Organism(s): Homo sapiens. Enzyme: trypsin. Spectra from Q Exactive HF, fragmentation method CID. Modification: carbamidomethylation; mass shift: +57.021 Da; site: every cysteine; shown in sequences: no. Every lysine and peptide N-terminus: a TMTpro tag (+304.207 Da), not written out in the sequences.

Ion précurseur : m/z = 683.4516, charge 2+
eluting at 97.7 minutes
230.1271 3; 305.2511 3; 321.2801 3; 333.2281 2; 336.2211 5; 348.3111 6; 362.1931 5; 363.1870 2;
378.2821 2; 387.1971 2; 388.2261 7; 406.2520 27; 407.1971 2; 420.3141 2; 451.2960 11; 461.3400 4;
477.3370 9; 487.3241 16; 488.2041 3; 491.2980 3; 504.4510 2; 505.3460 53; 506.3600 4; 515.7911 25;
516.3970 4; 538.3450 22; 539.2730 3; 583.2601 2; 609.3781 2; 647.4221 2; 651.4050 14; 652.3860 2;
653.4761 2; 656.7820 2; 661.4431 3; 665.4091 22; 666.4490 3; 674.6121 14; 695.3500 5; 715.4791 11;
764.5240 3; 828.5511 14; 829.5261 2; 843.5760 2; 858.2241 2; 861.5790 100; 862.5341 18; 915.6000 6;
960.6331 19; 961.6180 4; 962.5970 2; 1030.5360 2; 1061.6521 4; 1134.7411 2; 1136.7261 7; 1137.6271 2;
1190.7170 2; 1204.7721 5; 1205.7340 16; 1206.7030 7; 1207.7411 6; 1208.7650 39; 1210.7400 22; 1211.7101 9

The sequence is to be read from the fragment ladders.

The neutral mass calculated from the precursor m/z 683.4516 and charge 2+ is 1364.889 Da.

y series, read from the C-terminus, beginning at water plus a proton (19.018):
y2 538.3450: +519.3272 = maybe K(+304.21) + S; order not shown
y4 764.5240: +226.1790 = a gap consistent with L/I + L/I
y5 861.5790: +97.0550 = P
y6 960.6331: +99.0541 = V
What remains between the final y ion and the whole peptide (MH+)? 405.26 = T with the terminal +304.21

b-ion series, N-terminus onward, starting at 1.007 (a proton):
b1 406.2520: +405.2447 = T with the terminal +304.21
b? 828.5511: +422.2991 = a stretch that the mass alone does not identify
b? 915.6000: +87.0489 = S
Spacing between the final b ion and MH+ minus water: 432.29 = K(+304.21)

That gives TVP[226.1790]SK; these steps do not settle the rest.

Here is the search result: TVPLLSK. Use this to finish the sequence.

226.1790 Da is LL, whose residues add up to 226.168.
Peptide mass: 1364.889 Da (calculated).

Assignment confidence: very high
Identified fragments:
861.5790,y_5
505.3460,b_2
406.2520,b_1
538.3450,y_2
960.6331,y_6
487.3241,b_2-H2O
828.5511,b_5
715.4791,b_4
477.3370,a_2
915.6000,b_6
764.5240,y_4
378.2821,a_1
843.5760,y_5-H2O